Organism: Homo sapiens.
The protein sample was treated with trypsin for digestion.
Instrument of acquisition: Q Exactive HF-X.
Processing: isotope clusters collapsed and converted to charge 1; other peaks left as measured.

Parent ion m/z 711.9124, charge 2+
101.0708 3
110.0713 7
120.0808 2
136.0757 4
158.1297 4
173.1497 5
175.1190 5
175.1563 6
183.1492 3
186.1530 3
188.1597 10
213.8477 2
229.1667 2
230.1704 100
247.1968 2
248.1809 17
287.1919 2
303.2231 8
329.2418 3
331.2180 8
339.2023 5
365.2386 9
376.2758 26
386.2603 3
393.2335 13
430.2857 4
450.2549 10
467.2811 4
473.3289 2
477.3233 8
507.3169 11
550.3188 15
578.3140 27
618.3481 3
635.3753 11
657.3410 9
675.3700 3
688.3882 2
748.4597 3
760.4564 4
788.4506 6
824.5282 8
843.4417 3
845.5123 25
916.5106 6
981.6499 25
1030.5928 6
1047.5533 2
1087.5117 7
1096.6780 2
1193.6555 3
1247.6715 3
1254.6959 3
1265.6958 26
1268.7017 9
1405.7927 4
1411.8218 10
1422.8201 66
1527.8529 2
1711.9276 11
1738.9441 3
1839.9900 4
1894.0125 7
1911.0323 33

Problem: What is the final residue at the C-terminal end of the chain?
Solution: K = lysine.

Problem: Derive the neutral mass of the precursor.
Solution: Taking the proton mass 1.00728 off the m/z and then multiplying by 2 gives 1421.810 Da.

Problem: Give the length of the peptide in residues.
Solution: Residue count: 8.

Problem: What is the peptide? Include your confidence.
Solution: [TMT6plex]-YGQPIQMK[TMT6plex], probability 99%

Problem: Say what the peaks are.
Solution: whole tag = 230.1704; parent = 1422.8201; b(3) = 578.3140; y(1) = 376.2758; y(5) = 845.5123; a(3) = 550.3188; b(1) = 393.2335; y(3) = 635.3753; y(2) = 507.3169; b(2) = 450.2549; a(1) = 365.2386; y(7) = 1030.5928; b(5) = 788.4506; b(6) = 916.5106; int. QPI = 339.2023; imm(Y) = 136.0757; a(5) = 760.4564; b(4) = 675.3700; y(4) = 748.4597; imm(Q) = 101.0708; y(3)-NH3 = 618.3481; b(7) = 1047.5533

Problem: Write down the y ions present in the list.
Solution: y1, y2, y3, y4, y5 and y7.

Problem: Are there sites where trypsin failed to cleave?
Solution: None were missed.

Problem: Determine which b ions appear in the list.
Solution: b1, b2, b3, b4, b5, b6 and b7.

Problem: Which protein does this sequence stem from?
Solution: Heat shock 70 kDa protein 4L (HSPA4L, O95757), residues 684 to 691.